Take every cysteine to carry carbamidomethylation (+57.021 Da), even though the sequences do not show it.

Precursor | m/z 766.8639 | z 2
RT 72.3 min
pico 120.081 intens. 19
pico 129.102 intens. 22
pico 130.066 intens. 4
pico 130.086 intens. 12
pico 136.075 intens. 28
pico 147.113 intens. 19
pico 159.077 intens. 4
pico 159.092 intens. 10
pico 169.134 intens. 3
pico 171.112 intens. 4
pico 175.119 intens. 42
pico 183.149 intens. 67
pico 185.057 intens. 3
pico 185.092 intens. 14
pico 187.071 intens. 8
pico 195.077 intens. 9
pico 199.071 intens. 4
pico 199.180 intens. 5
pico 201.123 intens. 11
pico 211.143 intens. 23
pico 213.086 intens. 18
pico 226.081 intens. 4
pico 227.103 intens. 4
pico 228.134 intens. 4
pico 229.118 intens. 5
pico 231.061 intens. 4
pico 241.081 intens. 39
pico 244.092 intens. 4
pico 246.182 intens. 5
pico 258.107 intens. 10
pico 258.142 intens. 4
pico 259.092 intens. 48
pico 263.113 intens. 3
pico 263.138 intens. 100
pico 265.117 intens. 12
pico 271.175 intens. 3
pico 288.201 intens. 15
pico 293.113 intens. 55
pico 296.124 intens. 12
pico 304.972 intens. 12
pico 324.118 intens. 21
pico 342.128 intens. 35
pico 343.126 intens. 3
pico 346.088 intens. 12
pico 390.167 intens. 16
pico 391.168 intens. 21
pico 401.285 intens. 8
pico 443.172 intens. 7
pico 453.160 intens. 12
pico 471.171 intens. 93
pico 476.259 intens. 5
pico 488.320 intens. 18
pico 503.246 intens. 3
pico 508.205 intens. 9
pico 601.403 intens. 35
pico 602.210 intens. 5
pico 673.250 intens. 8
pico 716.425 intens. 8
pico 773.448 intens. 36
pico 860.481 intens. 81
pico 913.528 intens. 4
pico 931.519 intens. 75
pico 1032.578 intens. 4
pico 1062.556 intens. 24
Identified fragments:
- 175.119: y1 +R
- 288.201: y2 +I
- 401.285: y3 +L
- 488.320: y4 +S
- 601.403: y5 +L
- 716.425: y6 +D
- 773.448: y7 +G
- 860.481: y8 +S
- 931.519: y9 +A
- 1062.556: y10 +M
- 213.086: b2 +[Gln->pyro-Glu]-QT
- 342.128: b3 +E
- 471.171: b4 +E
- 602.210: b5 +M
- 673.250: b6 +A
- 271.175: y2-NH3
- 195.077: b2-H2O
- 324.118: b3-H2O
- 453.160: b4-H2O
- 185.092: a2
- 443.172: a4
- 159.077: internal AS
- 201.123: internal LS
- 229.118: internal DL
- 241.081: internal EE-H2O
- 259.092: internal EE
Leading candidate: [Gln->pyro-Glu]-QTEEMASGDLSLIR 0.99
Modified residues: cyclisation to pyroglutamate on the N-terminus
Elemental formula: C63H105N17O25S
Theoretical neutral mass: 1531.7188 Da
Mass error: -3.6 ppm
Bond coverage: 12 of 13
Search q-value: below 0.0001
Protein: Baculoviral IAP repeat-containing protein 2 (Birc2, Q62210)
Location: 443-456
Protein's organism: Mus musculus
Order taken from the database: Q1-T2

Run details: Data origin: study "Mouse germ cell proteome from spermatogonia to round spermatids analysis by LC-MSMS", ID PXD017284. Species: Mus musculus. Conditions of this sample: material: male germ cells; time: round spermatids; fraction: fraction 1. Proteins were digested with trypsin. MS/MS on Q Exactive HF, fragmentation by HCD.